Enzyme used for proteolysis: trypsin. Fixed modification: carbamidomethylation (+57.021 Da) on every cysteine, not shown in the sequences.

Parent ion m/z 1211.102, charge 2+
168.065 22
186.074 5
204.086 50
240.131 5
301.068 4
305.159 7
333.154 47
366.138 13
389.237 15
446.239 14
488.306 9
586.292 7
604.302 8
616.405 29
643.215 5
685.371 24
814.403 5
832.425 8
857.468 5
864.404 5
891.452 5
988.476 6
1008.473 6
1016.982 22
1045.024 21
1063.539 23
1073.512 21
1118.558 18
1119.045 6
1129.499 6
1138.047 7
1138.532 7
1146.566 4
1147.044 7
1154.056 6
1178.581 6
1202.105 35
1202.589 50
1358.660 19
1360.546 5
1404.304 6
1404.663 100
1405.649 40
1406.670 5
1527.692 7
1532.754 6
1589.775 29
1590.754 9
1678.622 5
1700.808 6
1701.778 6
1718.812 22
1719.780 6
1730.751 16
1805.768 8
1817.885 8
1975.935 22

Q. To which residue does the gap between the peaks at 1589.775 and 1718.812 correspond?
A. Peak-to-peak difference 129.037; matches glutamate (E), residue mass 129.043.

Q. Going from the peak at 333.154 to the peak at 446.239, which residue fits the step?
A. The interval measures 113.085 and matches leucine or isoleucine (L/I), residue mass 113.084.

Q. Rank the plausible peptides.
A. NAFIGTVEGKPEDTACDKVIEK (confidence 0.99)

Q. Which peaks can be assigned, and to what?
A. 1404.663: y12, 1202.589: prec-NH3^2, 333.154: b3, 1202.105: prec-H2O^2, 1589.775: y14, 616.405: y5, 685.371: b7-H2O, 1063.539: y9, 1718.812: y15, 1016.982: b19^2, 1975.935: y18, 1073.512: b20^2, 1045.024: y19^2, 1358.660: b13, 1118.558: y20^2, 389.237: y3, 446.239: b4, 488.306: y4, 832.425: b8, 1817.885: y16, 1805.768: b17, 604.302: b6, 1138.047: b21^2, 586.292: b6-H2O, 305.159: a3, 1700.808: y15-H2O, 1178.581: y10, 1532.754: y13, 988.476: y18^2, 1701.778: y15-NH3, 1008.473: b19-NH3^2, 891.452: y7, 814.403: b8-H2O

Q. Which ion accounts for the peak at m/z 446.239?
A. The identity of the m/z 446.239 peak is b4: the first 4 residues (NAFI), charge 1+.

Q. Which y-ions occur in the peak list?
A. y3, y4, y5, y7, y9, y10, y12, y13, y14, y15, y16, y18, y19 and y20.

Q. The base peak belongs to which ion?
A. The peak at m/z 1404.663 belongs to y12, i.e. the last 12 residues (PEDTACDKVIEK), charge 1+.